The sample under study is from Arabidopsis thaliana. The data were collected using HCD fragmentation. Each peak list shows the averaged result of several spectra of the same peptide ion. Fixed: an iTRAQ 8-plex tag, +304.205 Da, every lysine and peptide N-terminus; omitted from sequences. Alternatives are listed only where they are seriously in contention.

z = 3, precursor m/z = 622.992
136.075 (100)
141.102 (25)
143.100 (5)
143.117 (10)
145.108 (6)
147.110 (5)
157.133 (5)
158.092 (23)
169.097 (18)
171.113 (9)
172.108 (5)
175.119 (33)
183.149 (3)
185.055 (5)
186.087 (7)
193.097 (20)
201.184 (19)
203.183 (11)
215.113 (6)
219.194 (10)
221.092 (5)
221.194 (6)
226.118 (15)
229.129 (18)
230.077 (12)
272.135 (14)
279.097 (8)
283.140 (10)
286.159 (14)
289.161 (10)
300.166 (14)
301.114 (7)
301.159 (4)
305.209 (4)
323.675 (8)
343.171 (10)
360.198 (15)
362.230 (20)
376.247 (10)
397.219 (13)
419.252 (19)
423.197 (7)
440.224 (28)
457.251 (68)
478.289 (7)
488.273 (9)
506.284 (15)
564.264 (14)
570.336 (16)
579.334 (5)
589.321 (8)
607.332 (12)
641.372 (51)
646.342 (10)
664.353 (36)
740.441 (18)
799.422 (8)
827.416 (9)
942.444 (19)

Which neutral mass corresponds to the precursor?
Taking the proton mass 1.00728 off the m/z and then multiplying by 3 gives 1865.954 Da.

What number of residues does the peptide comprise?
A total of 17 residues.

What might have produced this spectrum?
GGSTGYDNAVALPAGGR
Posterior probability: 0.99

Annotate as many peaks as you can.
175.119 y1, 289.161 y3, 360.198 y4, 457.251 y5, 229.129 y5²⁺, 570.336 y6, 641.372 y7, 740.441 y8, 362.230 b1, 419.252 b2, 506.284 b3, 607.332 b4, 664.353 b5, 827.416 b6, 942.444 b7, 158.092 y1-NH3, 215.113 y2-NH3, 272.135 y3-NH3, 343.171 y4-NH3, 440.224 y5-NH3, 488.273 b3-H2O, 589.321 b4-H2O, 646.342 b5-H2O, 478.289 a3, 579.334 a4, 799.422 a6, 141.102 int PA-CO, 143.117 int AV-CO, 169.097 int PA, 171.113 int AV, 186.087 int NA, 193.097 int GY-CO, 221.092 int GY, 226.118 int PAG, 230.077 int DN, 279.097 int YD, 283.140 int PAGG, 301.114 int DNA, 136.075 Y immonium, 305.209 whole tag

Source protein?
Oxygen-evolving enhancer protein 1-1, chloroplastic (PSBO1, P23321), residues 248 to 264; number of other genes with the same peptide: 1.

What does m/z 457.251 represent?
m/z 457.251 represents y5, namely the last 5 residues (PAGGR), charge 1+.

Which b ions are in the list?
b1, b2, b3, b4, b5, b6 and b7.

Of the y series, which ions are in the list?
y1, y3, y4, y5, y6, y7 and y8.